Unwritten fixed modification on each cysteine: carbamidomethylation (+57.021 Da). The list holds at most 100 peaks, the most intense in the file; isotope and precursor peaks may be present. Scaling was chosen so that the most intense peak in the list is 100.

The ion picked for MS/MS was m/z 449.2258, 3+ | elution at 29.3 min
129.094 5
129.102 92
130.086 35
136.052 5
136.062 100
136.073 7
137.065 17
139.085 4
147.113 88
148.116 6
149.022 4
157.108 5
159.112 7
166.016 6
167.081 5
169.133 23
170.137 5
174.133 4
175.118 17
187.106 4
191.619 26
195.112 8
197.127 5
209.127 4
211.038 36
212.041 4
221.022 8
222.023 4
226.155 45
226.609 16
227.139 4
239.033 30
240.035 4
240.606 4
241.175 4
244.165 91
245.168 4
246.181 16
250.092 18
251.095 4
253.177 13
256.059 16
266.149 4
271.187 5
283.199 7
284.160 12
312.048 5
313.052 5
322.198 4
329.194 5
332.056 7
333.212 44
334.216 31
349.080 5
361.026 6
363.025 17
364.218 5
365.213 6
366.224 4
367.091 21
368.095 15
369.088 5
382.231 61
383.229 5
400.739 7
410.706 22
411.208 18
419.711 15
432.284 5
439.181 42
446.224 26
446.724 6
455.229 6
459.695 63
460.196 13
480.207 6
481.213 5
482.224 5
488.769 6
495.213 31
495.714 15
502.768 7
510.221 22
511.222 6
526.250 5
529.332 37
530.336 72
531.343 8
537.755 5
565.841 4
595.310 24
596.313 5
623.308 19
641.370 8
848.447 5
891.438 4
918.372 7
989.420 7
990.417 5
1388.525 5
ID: RRS(+79.97)PPEDAIPK
Certainty: high, 99%
Chemical formula: C54H93N18O20P
Precursor mass error: +0.3 ppm
Share of listed intensity explained: 47%
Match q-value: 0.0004
Source protein: Regulator of chromosome condensation (Rcc1, Q8VE37)
Taxon: Mus musculus
Precursor neutral mass: 1344.656 Da
Order not shown by the fragments: P4-D7
Annotated peaks:
147.113 y1
244.165 y2
157.108 b2^2
480.207 b3
240.606 b3^2
459.695 b7^2
989.420 b8
495.213 b8^2
129.102 y1-H2O
130.086 y1-NH3
226.155 y2-H2O
227.139 y2-NH3
848.447 y8-H2O
382.231 b3-H3PO4
191.619 b3-H3PO4^2
410.706 b7-H3PO4^2
891.438 b8-H3PO4
446.224 b8-H3PO4^2
502.768 b9-H3PO4^2
439.181 int PPED
510.221 int PPEDA
526.250 int PEDAI
148.116 y1 M+1
245.168 y2 M+1
411.208 b7-H3PO4^2 M+1
446.724 b8-H3PO4^2 M+1
460.196 b7^2 M+1
495.714 b8^2 M+1
511.222 int PPEDA M+1
990.417 b8 M+1

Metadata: Sample source (organism): Mus musculus. The study tests whether the Src inhibitor peptide TAT-Cx43266-283 acts against lung cancer brain metastasis, using cancer stem cells from the murine LLC lung cancer line in vitro and as intracranial implants in immunocompetent mice. Phosphoproteomics of cells or brain tumour tissue was used to find signalling pathways changed by the peptide. Conditions of this sample: extract: phosphopeptides (titanium dioxide enrichment). Peptides were generated by digestion with trypsin. Mass spectrometer used: Q Exactive.